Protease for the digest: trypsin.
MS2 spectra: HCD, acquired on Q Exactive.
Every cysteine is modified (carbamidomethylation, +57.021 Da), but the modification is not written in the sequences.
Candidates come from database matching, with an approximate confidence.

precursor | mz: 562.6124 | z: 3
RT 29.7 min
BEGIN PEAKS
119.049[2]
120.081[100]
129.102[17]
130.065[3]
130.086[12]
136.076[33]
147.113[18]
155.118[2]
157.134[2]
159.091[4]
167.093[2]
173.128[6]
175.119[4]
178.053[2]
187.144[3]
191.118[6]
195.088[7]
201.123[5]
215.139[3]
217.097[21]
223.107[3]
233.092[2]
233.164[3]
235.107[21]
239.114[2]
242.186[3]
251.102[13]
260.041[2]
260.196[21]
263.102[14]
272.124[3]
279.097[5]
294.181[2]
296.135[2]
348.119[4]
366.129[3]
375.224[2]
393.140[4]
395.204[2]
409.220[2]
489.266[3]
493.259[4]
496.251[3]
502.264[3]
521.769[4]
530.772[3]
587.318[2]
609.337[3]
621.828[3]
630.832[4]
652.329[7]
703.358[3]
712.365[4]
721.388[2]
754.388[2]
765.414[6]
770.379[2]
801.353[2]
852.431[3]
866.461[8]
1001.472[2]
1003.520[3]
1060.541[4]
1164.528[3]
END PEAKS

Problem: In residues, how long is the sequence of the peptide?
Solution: The peptide is 14 residues long.

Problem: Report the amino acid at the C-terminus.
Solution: Lysine (K).

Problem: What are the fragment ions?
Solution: 120.081 [Imm-F], 129.102 [y1-H2O], 130.086 [y1-NH3], 136.076 [Imm-Y], 147.113 [y1], 167.093 [GH-CO internal], 173.128 [SL-CO internal], 187.144 [TI-CO internal], 195.088 [GH internal], 201.123 [SL internal], 215.139 [TI internal], 223.107 [YS-CO internal], 233.092 [YS-H2O internal], 235.107 [a2], 239.114 [HT internal], 242.186 [y2-H2O], 251.102 [YS internal], 260.196 [y2], 263.102 [b2], 279.097 [DY internal], 296.135 [GHT internal], 348.119 [DYS-H2O internal], 366.129 [DYS internal], 375.224 [y3], 393.140 [YND internal], 395.204 [SLGH internal], 409.220 [LGHT internal], 489.266 [y4], 493.259 [y8-H2O++], 502.264 [y8++], 521.769 [y9-H2O++], 530.772 [y9++], 587.318 [y10++], 621.828 [y11-H2O++], 630.832 [y11++], 652.329 [y5], 703.358 [y12-H2O++], 712.365 [y12++], 765.414 [y6], 866.461 [y7], 1003.520 [y8], 1060.541 [y9]

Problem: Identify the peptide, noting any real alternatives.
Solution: FDYSLGHTIYNDLK
Confidence: 0.99

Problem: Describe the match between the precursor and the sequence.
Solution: The mass error is +3.4 ppm, as the calculated m/z is 562.6105.

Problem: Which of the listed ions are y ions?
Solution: y1, y2, y3, y4, y5, y6, y7, y8, y9, y10, y11 and y12.

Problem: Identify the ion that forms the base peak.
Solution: At m/z 120.081: Imm-F, corresponding to the immonium ion of phenylalanine.

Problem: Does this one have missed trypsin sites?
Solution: Missed sites: 0.